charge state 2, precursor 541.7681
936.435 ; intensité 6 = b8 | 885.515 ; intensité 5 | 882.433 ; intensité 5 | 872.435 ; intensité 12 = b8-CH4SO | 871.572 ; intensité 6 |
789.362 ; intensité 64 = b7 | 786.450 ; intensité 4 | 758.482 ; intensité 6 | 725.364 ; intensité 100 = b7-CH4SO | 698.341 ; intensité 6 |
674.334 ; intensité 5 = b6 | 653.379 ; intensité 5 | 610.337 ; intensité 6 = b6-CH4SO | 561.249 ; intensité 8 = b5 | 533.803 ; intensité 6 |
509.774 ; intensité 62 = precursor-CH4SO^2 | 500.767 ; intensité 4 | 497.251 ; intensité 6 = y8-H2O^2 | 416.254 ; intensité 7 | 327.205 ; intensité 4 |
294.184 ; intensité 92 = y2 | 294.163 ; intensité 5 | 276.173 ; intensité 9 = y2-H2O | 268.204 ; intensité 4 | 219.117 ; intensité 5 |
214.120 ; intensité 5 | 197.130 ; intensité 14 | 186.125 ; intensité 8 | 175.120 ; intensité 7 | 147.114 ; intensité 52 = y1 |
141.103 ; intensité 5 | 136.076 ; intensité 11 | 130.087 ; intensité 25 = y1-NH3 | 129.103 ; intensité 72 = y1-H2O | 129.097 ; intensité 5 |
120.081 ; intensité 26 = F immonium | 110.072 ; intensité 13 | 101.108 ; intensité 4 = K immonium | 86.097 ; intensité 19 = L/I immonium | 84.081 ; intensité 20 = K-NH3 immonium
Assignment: AM(ox)RGEIDFK (prob. 99%)
Mods: oxidation on M2
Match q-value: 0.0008
Precursor neutral mass: 1081.522 Da

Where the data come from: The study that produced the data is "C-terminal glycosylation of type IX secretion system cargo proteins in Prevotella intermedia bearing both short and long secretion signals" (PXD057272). Sample source (organism): Prevotella intermedia ATCC 25611 = DSM 20706. Sample details: strain: ATCC 25611; medium: brain-heart infusion and tryptic soy broth with hemin, vitamin K and cysteine; time: 24 h growth. The peptides come from proteins digested with trypsin. Acquired on Orbitrap Fusion Lumos.